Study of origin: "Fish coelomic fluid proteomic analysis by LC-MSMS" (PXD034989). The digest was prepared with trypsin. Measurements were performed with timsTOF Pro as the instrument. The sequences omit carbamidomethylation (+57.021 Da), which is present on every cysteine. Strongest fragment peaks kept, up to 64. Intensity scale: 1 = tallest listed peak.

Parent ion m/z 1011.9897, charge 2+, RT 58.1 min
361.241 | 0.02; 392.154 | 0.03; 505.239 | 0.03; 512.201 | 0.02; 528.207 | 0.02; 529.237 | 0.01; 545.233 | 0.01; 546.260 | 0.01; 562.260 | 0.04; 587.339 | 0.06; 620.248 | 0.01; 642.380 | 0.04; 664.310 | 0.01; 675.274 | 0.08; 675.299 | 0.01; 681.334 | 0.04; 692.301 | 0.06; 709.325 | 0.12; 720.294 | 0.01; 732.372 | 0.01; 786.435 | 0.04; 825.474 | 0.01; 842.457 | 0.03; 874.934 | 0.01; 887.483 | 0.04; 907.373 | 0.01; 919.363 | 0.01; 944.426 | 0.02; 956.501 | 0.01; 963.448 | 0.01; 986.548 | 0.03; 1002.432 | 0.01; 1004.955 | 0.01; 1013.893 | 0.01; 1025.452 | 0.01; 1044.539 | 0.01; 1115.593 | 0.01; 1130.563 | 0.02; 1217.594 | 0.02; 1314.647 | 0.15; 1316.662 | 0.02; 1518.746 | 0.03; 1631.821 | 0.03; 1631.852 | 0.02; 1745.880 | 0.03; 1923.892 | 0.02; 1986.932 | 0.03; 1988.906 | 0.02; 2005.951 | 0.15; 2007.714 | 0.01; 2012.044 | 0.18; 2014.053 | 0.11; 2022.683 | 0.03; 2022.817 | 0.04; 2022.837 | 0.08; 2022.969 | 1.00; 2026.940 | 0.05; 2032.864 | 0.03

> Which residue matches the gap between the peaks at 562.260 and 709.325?
The observed gap, 147.065, agrees with the residue mass of phenylalanine (F), 147.068.

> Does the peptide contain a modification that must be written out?
No.

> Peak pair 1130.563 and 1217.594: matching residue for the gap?
Spacing 87.031 -> serine (S), residue mass 87.032.

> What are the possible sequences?
  YNNLGFPSSSNGPTPETLK | 0.99

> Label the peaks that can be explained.
y3	361.24
y5	587.34
y8	842.46
y9	956.50
y11	1130.56
y12	1217.59
y13	1314.65
y15	1518.75
y16	1631.82
b3	392.15
b4	505.24
b5	562.26
b6	709.33
b5-NH3	545.23
b6-NH3	692.30
a6	681.33
precursor	2022.97
Likely interfering peptide: VDGSSSSTWEVTGSPGVLEK, 2+, precursor 1011.48. Ions: b7 620.25, y6 642.38, y8 786.44, y9 887.48, b9 907.37, y10 986.55, y11 1115.59